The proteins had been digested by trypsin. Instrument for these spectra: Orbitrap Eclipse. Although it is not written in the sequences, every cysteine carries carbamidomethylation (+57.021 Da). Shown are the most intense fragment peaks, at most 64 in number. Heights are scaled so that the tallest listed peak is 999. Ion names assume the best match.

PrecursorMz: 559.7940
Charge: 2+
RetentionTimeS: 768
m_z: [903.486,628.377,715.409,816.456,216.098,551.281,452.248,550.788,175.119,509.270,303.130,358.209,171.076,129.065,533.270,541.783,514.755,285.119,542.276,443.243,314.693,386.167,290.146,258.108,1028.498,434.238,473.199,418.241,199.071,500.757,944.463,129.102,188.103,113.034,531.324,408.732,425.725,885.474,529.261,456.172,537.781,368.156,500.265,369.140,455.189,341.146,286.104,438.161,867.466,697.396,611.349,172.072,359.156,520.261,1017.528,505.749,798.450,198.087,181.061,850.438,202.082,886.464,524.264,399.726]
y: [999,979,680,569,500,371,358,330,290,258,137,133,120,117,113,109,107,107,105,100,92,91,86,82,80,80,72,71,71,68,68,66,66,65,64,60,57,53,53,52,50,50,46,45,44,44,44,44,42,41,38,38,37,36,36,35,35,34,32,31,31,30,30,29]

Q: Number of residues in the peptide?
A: Peptide length = 10 residues.

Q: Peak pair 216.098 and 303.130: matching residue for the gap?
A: Measured gap 87.032 versus residue mass 87.032: a match to serine (S).

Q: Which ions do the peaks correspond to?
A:
* 175.119 = y(1)
* 188.103 = a(2)
* 198.087 = b(2)-H2O
* 199.071 = b(2)-NH3
* 202.082 = int NS
* 216.098 = b(2)
* 285.119 = b(3)-H2O
* 286.104 = b(3)-NH3
* 290.146 = y(2)
* 303.130 = b(3)
* 314.693 = y(5) 2+
* 358.209 = y(6) 2+
* 386.167 = b(4)-H2O
* 399.726 = y(7)-H2O 2+
* 408.732 = y(7) 2+
* 418.241 = y(3)
* 443.243 = y(8)-H2O 2+
* 452.248 = y(8) 2+
* 473.199 = b(5)-H2O
* 500.265 = y(9)-H2O 2+
* 500.757 = y(9)-NH3 2+
* 509.270 = y(9) 2+
* 531.324 = y(4)
* 550.788 = precursor-H2O 2+
* 551.281 = precursor-NH3 2+
* 611.349 = y(5)-NH3
* 628.377 = y(5)
* 697.396 = y(6)-H2O
* 715.409 = y(6)
* 798.450 = y(7)-H2O
* 816.456 = y(7)
* 885.474 = y(8)-H2O
* 886.464 = y(8)-NH3
* 903.486 = y(8)
* 944.463 = b(9)
* 1017.528 = y(9)

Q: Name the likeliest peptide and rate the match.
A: TNSTSPLKDR
Certainty: very strong, 99%
Also possible: none in contention